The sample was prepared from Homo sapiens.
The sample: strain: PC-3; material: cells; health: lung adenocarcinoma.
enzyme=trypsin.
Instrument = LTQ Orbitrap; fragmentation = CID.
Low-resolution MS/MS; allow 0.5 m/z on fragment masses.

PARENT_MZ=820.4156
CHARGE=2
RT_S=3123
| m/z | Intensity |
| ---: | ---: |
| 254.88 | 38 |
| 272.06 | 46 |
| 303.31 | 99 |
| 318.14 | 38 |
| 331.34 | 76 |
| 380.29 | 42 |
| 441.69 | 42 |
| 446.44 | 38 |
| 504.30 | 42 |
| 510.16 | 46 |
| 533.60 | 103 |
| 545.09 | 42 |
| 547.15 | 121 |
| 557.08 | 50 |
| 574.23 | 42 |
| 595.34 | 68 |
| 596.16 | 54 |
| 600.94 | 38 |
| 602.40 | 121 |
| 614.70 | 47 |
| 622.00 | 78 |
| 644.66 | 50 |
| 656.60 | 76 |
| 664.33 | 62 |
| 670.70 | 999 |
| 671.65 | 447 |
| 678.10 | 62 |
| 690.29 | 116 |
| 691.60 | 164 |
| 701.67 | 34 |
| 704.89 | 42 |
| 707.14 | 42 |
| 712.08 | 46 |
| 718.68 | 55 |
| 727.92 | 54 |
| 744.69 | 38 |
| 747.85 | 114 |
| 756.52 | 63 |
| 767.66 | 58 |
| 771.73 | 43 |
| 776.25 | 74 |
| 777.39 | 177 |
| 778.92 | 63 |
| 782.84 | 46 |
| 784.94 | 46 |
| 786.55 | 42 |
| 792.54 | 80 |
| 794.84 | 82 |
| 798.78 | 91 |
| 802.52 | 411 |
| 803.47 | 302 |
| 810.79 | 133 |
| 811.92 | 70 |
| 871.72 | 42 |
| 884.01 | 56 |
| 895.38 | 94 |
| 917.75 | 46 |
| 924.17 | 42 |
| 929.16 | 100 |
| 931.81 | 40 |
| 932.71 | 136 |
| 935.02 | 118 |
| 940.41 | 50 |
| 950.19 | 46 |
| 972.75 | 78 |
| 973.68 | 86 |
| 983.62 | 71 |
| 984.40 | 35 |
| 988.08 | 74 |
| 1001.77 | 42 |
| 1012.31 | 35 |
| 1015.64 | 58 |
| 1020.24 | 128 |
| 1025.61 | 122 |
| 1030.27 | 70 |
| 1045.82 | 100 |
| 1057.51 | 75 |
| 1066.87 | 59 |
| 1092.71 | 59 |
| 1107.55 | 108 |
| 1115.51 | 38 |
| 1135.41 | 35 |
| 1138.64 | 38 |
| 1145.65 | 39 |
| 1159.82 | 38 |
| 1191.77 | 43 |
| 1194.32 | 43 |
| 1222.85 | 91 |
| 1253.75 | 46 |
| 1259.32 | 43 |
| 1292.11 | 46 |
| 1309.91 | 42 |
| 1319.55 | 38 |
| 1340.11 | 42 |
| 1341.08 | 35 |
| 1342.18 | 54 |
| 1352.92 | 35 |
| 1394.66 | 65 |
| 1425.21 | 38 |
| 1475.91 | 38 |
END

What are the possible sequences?
SQDTYILQASSAEVK
Posterior probability: 99%

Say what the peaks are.
* 802.52 = y8-NH3
* 777.39 = y14(2+)
* 691.60 = y7
* 932.71 = y9
* 602.40 = y6-H2O
* 690.29 = b6-H2O
* 1107.55 = b10
* 533.60 = y5
* 1045.82 = y10
* 303.31 = a3
* 331.34 = b3
* 595.34 = b5
* 1191.77 = y11-NH3
* 1309.91 = y12
* 446.44 = y4
* 1475.91 = b14-H2O